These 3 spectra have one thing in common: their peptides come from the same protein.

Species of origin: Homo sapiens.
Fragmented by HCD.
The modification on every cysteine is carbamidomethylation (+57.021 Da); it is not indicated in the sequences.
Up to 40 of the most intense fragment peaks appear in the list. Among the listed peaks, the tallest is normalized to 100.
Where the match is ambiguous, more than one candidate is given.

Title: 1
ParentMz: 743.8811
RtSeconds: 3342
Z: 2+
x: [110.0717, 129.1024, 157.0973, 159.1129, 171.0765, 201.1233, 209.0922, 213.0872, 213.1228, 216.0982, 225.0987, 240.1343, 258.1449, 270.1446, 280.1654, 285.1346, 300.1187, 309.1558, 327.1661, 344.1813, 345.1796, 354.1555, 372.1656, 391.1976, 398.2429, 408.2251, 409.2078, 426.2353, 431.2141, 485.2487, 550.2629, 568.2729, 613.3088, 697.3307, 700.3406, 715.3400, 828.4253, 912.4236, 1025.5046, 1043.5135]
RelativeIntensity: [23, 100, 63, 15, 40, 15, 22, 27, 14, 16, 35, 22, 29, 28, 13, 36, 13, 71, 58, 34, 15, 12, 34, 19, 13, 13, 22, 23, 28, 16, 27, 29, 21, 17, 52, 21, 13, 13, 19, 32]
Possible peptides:
  GVTSVSQIFHSPDL (99%)
Annotation: 344.1813 [y3] | 431.2141 [y4] | 568.2729 [y5] | 715.3400 [y6] | 828.4253 [y7] | 1043.5135 [y9] | 157.0973 [b2] | 258.1449 [b3] | 345.1796 [b4] | 550.2629 [y5-H2O] | 697.3307 [y6-H2O] | 1025.5046 [y9-H2O] | 240.1343 [b3-H2O] | 327.1661 [b4-H2O] | 426.2353 [b5-H2O] | 129.1024 [a2] | 201.1233 [internal-VT] | 213.0872 [internal-PD] | 216.0982 [internal-SQ] | 225.0987 [internal-HS] | 285.1346 [internal-FH] | 300.1187 [internal-SPD] | 354.1555 [internal-FHS-H2O] | 372.1656 [internal-FHS] | 485.2487 [internal-IFHS] | 110.0717 [immonium H]

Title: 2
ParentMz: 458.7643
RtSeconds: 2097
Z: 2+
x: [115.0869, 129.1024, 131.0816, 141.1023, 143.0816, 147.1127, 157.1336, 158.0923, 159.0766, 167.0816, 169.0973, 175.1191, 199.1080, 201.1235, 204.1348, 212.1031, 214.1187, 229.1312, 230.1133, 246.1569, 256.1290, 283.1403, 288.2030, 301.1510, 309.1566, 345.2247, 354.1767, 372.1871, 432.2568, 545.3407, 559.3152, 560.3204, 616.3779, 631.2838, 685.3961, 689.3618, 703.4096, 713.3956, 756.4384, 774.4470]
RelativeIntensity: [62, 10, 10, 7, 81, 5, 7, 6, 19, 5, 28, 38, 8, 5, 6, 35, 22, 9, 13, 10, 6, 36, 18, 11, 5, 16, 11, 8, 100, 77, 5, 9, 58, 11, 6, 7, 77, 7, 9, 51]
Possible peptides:
  AAASAISVAR (99%)
Annotation: 175.1191 [y1] | 246.1569 [y2] | 345.2247 [y3] | 432.2568 [y4] | 545.3407 [y5] | 616.3779 [y6] | 703.4096 [y7] | 774.4470 [y8] | 143.0816 [b2] | 214.1187 [b3] | 301.1510 [b4] | 372.1871 [b5] | 158.0923 [y1-NH3] | 229.1312 [y2-NH3] | 685.3961 [y7-H2O] | 756.4384 [y8-H2O] | 283.1403 [b4-H2O] | 354.1767 [b5-H2O] | 115.0869 [a2] | 131.0816 [internal-AS-CO] | 159.0766 [internal-AS] | 201.1235 [internal-IS] | 212.1031 [internal-AAS-H2O] | 230.1133 [internal-AAS]

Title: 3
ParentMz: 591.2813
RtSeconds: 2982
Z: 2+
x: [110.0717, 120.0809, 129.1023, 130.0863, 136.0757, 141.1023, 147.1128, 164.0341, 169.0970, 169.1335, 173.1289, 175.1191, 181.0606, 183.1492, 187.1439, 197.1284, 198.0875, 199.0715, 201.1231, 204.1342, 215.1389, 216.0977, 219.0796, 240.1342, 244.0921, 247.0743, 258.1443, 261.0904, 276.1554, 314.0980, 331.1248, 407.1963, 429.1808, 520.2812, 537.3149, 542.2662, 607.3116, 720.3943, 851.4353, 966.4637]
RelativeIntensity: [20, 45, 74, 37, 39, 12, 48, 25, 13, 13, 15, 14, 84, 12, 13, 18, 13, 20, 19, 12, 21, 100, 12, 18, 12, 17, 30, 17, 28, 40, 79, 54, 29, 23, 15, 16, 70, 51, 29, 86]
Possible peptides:
  SQDMLSIMEK (99%)
Annotation: 147.1128 [y1] | 276.1554 [y2] | 407.1963 [y3] | 520.2812 [y4] | 607.3116 [y5] | 720.3943 [y6] | 851.4353 [y7] | 966.4637 [y8] | 216.0977 [b2] | 331.1248 [b3] | 129.1023 [y1-H2O] | 130.0863 [y1-NH3] | 258.1443 [y2-H2O] | 198.0875 [b2-H2O] | 199.0715 [b2-NH3] | 314.0980 [b3-NH3] | 173.1289 [internal-LS-CO] | 201.1231 [internal-LS] | 219.0796 [internal-DM-CO] | 244.0921 [internal-QD] | 247.0743 [internal-DM] | 261.0904 [internal-ME]

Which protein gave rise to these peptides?
Plasma protease C1 inhibitor (SERPING1, P05155).

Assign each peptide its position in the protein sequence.
GVTSVSQIFHSPDL (217-230), SQDMLSIMEK (406-415), AAASAISVAR (457-466).

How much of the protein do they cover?
The protein has 500 residues and they cover 34 of them (7%).